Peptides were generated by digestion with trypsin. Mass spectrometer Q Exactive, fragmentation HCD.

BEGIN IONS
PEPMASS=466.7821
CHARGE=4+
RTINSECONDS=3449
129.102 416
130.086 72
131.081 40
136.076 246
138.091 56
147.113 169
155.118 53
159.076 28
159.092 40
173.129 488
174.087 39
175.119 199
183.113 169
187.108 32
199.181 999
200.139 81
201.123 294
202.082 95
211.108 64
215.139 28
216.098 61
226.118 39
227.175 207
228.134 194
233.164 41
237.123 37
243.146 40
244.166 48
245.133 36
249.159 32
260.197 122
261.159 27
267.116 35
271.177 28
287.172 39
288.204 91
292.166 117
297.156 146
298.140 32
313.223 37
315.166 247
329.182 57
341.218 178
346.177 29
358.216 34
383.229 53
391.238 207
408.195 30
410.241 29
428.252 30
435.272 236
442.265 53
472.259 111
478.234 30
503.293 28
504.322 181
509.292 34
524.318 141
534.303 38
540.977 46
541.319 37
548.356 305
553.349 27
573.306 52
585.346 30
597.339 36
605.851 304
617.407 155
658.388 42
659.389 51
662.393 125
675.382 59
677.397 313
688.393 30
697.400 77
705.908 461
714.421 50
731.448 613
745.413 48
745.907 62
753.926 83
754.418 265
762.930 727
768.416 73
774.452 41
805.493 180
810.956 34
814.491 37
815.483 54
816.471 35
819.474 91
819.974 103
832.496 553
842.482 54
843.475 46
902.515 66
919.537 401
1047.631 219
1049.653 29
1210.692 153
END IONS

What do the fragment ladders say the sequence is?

The precursor ion (m/z 466.7821, charge 4+) has a neutral mass of 1863.099 Da.

The y series is read from the C-terminus and starts from water plus a proton (19.018):
y1 175.119: +156.101 = R
y2 288.204: +113.085 = L/I
y3 435.272: +147.068 = F
y4 548.356: +113.084 = L/I
y5 677.397: +129.041 = E
y6 805.493: +128.096 = K
y7 919.537: +114.044 = N
y8 1047.631: +128.094 = K
y9 1210.692: +163.061 = Y
Step from the final y ion to the whole peptide (MH+): 653.41 = residues not identified by this step

That gives (653.41 Da)YKNKELFLR; these steps do not settle the rest. Each L may be isoleucine.

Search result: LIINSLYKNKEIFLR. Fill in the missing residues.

Gap 653.41 -> LIINSL (653.411)
The whole peptide comes to 1863.098 Da, against 1863.099 measured.

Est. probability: 0.99
Fragment ions: 175.119 -> y1, 288.204 -> y2, 435.272 -> y3, 548.356 -> y4, 677.397 -> y5, 805.493 -> y6, 919.537 -> y7, 1047.631 -> y8, 524.318 -> y8^2, 1210.692 -> y9, 605.851 -> y9^2, 662.393 -> y10^2, 705.908 -> y11^2, 762.930 -> y12^2, 819.474 -> y13^2, 410.241 -> y13^4, 227.175 -> b2, 271.177 -> y2-NH3, 659.389 -> y5-H2O, 902.515 -> y7-NH3, 597.339 -> y9-NH3^2, 697.400 -> y11-NH3^2, 753.926 -> y12-H2O^2, 754.418 -> y12-NH3^2, 810.956 -> y13-NH3^2, 199.181 -> a2, 173.129 -> internal SL-CO, 174.087 -> internal NS-CO, 183.113 -> internal SL-H2O, 200.139 -> internal IN-CO, 201.123 -> internal SL, 202.082 -> internal NS, 228.134 -> internal IN, 233.164 -> internal IF-CO, 243.146 -> internal KN, 261.159 -> internal IF, 292.166 -> internal YK, 297.156 -> internal INS-H2O, 315.166 -> internal INS, 341.218 -> internal IIN, 428.252 -> internal IINS, 534.303 -> internal YKNK, 136.076 -> immonium Y, 819.974 -> y13^2 M+1